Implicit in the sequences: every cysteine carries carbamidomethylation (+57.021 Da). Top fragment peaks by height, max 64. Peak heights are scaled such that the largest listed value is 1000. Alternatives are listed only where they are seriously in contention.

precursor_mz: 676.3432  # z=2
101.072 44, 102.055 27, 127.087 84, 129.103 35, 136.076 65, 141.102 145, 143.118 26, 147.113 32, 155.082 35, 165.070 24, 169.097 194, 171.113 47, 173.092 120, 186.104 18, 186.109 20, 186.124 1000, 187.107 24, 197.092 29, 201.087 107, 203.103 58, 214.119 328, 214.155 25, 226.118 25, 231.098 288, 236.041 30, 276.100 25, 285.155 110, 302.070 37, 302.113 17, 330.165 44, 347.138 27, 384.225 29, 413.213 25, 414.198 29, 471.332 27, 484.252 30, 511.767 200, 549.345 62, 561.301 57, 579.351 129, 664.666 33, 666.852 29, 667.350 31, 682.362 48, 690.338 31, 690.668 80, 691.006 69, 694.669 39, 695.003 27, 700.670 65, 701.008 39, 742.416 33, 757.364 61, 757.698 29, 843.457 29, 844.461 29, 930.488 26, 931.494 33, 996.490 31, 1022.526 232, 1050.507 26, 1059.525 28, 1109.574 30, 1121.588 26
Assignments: 147.11 [y1 +K], 413.21 [y3 +HE], 484.25 [y4 +A], 1022.53 [y9], 511.77 [y9²⁺], 1121.59 [y10 +V], 561.30 [y10²⁺], 231.10 [b2 +TE], 330.17 [b3 +V], 129.10 [y1-H2O], 203.10 [a2], 101.07 [Q immonium], 102.06 [E immonium]
Best candidate: TEVPAQELAHEK, probability 90%
PTMs: none
Precursor error: -4.5 ppm
Share of listed intensity explained: 23%
Cleavages seen: 5 of 11
Source protein: Elongation factor Ts (tsf, A0A3Q8CM13)
Position in protein: 194-205
Protein's organism: Liquorilactobacillus hordei
Neutral mass: 1350.672 Da

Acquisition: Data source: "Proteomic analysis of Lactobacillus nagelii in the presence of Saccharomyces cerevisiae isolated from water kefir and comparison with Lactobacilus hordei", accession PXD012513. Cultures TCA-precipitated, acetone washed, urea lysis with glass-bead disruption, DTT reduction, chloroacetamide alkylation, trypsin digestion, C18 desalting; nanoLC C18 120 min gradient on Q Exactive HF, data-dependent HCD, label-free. Digested with trypsin. Run on Q Exactive HF, fragmented with HCD.